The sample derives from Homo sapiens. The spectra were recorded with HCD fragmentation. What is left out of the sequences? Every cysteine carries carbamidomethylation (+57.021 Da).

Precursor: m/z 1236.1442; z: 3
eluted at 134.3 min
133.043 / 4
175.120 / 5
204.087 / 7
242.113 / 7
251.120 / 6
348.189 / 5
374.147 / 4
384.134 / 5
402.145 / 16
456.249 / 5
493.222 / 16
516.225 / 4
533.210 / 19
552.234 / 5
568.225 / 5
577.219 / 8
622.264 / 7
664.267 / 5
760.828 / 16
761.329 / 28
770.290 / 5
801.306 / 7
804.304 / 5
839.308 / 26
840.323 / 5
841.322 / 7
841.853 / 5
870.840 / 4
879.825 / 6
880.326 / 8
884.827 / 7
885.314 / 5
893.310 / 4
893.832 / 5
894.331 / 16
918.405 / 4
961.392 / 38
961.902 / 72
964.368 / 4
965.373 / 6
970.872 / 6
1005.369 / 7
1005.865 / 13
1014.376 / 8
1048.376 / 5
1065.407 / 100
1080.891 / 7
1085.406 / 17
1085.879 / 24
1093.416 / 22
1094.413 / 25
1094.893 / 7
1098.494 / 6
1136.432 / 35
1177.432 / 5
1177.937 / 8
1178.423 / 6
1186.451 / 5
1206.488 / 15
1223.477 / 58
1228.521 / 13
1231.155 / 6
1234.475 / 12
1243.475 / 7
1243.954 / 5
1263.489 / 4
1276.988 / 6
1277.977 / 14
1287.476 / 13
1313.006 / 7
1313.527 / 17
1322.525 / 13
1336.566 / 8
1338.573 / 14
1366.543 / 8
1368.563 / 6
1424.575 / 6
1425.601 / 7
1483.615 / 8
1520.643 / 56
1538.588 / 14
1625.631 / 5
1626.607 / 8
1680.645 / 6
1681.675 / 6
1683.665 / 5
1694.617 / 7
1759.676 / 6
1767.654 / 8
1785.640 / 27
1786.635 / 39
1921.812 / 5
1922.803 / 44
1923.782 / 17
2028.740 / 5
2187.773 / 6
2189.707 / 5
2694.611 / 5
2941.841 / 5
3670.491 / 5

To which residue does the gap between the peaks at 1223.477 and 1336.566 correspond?
Delta = 113.089; match: leucine or isoleucine (L/I) (residue mass 113.084).

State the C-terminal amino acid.
R (arginine).

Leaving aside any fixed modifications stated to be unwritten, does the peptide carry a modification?
Yes; cyclisation to pyroglutamate on the N-terminus.

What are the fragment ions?
m/z 133.04: immonium C(cam)
m/z 175.12: y1
m/z 242.11: int(PGS)
m/z 402.15: int(SCPG)
m/z 493.22: y4
m/z 533.21: y9++
m/z 577.22: b5
m/z 622.26: y5
m/z 760.83: y14++
m/z 761.33: y14++ iso1
m/z 801.31: b7
m/z 804.30: b14-H2O++
m/z 839.31: y7
m/z 884.83: b15-NH3++
m/z 893.31: b15++
m/z 961.39: y18++
m/z 961.90: y18++ iso1
m/z 964.37: b8
m/z 1005.37: b18-NH3++
m/z 1005.87: b18-NH3++ iso1
m/z 1048.38: y9-NH3
m/z 1065.41: y9
m/z 1093.42: b9
m/z 1094.41: b9 iso1
m/z 1136.43: y10
m/z 1177.43: b21-NH3++
m/z 1177.94: b21-NH3++ iso1
m/z 1206.49: b10
m/z 1223.48: y11
m/z 1276.99: b23-H2O++
m/z 1313.01: b24-NH3++
m/z 1336.57: y12
m/z 1366.54: b11
m/z 1520.64: y14
m/z 1538.59: b13
m/z 1625.63: b14
m/z 1680.65: y15
m/z 1767.65: b15-H2O
m/z 1785.64: b15
m/z 1786.64: b15 iso1
m/z 1921.81: y18

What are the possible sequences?
[Gln->pyro-Glu]-QCPAHSHYELCGDSCPGSCPSLSAPEGCESACR (99%)

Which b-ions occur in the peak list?
b5, b7, b8, b9, b10, b11, b13, b14 and b15.

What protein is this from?
IgGFc-binding protein (FCGBP, Q9Y6R7), residues 2336 to 2368.

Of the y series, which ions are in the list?
y1, y4, y5, y7, y9, y10, y11, y12, y14, y15 and y18.